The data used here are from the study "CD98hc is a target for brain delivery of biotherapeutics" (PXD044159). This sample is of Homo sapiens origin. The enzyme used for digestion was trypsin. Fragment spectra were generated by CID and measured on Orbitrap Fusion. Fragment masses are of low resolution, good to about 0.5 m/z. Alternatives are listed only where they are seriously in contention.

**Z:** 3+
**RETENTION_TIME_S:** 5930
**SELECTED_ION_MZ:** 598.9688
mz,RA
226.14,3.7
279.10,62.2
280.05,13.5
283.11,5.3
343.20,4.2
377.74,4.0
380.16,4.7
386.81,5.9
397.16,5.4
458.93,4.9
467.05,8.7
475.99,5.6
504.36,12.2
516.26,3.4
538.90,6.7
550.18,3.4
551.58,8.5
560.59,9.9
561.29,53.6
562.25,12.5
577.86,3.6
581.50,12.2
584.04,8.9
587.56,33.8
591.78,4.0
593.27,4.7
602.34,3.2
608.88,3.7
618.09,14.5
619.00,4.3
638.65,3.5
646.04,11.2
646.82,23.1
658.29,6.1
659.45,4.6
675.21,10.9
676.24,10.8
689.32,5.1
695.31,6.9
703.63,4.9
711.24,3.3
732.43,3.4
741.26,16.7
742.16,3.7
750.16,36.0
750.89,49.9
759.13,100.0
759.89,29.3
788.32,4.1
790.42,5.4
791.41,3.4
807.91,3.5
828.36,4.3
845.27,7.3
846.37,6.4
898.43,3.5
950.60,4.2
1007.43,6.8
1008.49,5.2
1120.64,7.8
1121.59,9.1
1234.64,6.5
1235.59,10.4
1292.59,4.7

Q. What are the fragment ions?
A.
279.10	y2
561.29	y5
675.21	y6
788.32	y7
845.27	y8
343.20	b1
602.34	b4
689.32	b5
790.42	b6
950.60	b7
1007.43	b8
1120.64	b9
560.59	b9(2+)
1234.64	b10
618.09	b10(2+)
646.82	b11(2+)
759.13	b13(2+)
658.29	y6-NH3
467.05	b7-H2O(2+)
750.16	b13-H2O(2+)
504.36	y4 or b8(2+)
562.25	y5 isotope
791.41	b6 isotope
1008.49	b8 isotope

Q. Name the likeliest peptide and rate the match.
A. [TMT6plex]-LTASSTC[Carbamidomethyl]GLNGPQPY
Confidence in the match: very strong, 99%